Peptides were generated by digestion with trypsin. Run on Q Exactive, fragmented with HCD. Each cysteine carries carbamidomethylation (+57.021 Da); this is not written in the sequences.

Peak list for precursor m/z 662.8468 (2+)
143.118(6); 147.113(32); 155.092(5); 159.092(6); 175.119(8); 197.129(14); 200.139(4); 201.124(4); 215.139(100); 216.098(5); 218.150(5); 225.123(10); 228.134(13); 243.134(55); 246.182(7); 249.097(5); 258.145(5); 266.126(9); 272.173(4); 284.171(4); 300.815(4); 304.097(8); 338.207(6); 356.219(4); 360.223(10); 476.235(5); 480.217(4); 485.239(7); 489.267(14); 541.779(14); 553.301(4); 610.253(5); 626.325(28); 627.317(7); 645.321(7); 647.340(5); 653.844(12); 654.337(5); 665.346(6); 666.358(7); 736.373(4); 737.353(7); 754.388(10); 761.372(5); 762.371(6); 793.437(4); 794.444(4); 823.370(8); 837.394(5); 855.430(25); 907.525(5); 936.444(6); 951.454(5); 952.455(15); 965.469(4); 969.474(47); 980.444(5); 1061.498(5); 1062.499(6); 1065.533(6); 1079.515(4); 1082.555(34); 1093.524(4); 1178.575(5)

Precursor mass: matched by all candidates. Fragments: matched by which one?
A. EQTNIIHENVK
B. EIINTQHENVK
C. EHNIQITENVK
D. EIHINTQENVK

Select B (EIINTQHENVK). b and y ions with a match: 8 for A, 16 for B, 7 for C and 10 for D.

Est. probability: 99%
What each peak is:
* 215.14 = a2
* 243.13 = b2
* 969.47 = y8
* 1082.56 = y9
* 147.11 = y1
* 626.33 = y5
* 855.43 = y7
* 952.46 = y8-NH3
* 541.78 = y9 2+
* 489.27 = y4
* 228.13 = internal-IN
* 653.84 = p-H2O 2+
* 754.39 = y6
* 225.12 = b2-H2O
* 360.22 = y3
* 266.13 = internal-QH
* 246.18 = y2
* 737.35 = y6-NH3
* 485.24 = y8 2+
* 1065.53 = y9-NH3
* 338.21 = b3-H2O
* 1062.50 = b9-NH3
* 216.10 = internal-NT
* 1061.50 = b9-H2O
* 654.34 = p-NH3 2+
* 1178.58 = b10
* 476.24 = y8-H2O 2+
* 951.45 = y8-H2O
* 480.22 = internal-HENV
* 1079.52 = b9
* 200.14 = internal-IN-CO
* 553.30 = b5-H2O
* 356.22 = b3
* 965.47 = b8
* 736.37 = y6-H2O